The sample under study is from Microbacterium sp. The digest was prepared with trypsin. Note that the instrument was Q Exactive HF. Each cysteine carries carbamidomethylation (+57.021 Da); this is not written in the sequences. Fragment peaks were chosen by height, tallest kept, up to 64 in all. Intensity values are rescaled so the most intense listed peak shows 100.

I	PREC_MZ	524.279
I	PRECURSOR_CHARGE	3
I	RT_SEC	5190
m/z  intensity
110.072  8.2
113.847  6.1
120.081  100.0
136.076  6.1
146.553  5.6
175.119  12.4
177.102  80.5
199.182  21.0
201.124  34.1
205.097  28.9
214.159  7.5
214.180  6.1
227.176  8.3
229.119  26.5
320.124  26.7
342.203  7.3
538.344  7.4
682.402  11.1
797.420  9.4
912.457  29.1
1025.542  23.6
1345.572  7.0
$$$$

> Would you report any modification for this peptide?
No, nothing to report.

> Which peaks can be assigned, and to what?
175.119 = y1, 538.344 = y4, 682.402 = y6, 797.420 = y7, 912.457 = y8, 1025.542 = y9, 205.097 = b2, 320.124 = b3, 177.102 = a2, 199.182 = internal LL-CO, 201.124 = internal DL-CO, 227.176 = internal LL, 229.119 = internal DL, 342.203 = internal DLL, 110.072 = immonium H, 120.081 = immonium F

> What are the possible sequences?
GFDLLLDDGSHLIR
Reliability: 99%

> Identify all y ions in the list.
y1, y4, y6, y7, y8 and y9.

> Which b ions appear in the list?
b2 and b3.

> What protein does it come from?
Adenosylhomocysteinase (NMQ05_17765, A0ACD4B636, Microbacterium maritypicum), residues 181 to 194; the same sequence is also encoded elsewhere (other genes: 3).